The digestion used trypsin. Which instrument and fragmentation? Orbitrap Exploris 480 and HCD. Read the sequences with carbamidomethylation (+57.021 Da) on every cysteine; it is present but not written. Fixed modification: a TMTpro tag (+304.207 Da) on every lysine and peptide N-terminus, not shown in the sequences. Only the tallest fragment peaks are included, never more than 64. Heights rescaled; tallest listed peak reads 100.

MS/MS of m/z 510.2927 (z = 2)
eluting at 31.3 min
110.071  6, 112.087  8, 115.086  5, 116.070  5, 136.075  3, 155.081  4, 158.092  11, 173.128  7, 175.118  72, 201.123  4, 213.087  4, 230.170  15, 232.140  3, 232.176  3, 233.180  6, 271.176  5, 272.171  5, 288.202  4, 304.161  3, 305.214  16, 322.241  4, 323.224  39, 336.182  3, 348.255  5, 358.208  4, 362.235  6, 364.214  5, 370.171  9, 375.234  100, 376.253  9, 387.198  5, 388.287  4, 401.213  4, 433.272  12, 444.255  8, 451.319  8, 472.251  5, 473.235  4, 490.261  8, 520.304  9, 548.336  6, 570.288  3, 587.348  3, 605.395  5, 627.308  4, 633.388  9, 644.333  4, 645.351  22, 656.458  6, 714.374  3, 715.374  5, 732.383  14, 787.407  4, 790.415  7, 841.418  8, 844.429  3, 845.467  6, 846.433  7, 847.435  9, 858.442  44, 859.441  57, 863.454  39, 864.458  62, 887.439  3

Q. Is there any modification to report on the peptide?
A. Yes. Present: deamidation on N4.

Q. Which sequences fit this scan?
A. AGPN[+0.9840]SLR 99%

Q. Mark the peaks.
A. imm. R-NH3 112.087, y1-NH3 158.092, y1 175.118, y2-NH3 271.176, y2 288.202, whole tag 305.214, a1 348.255, y3-NH3 358.208, y3 375.234, b1 376.253, b2 433.272, y4-H2O 472.251, y4-NH3 473.235, y4 490.261, y5-NH3 570.288, y6-NH3 627.308, y6 644.333, b4 645.351, b5-H2O 714.374, b5 732.383, b6 845.467

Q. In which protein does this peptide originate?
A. Fibulin-7 (FBLN7, Q53RD9), residues 366 to 372.

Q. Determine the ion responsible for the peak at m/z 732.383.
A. Ion: b5. m/z: 732.383. Corresponds to the first 5 residues (AGPNS), charge 1+.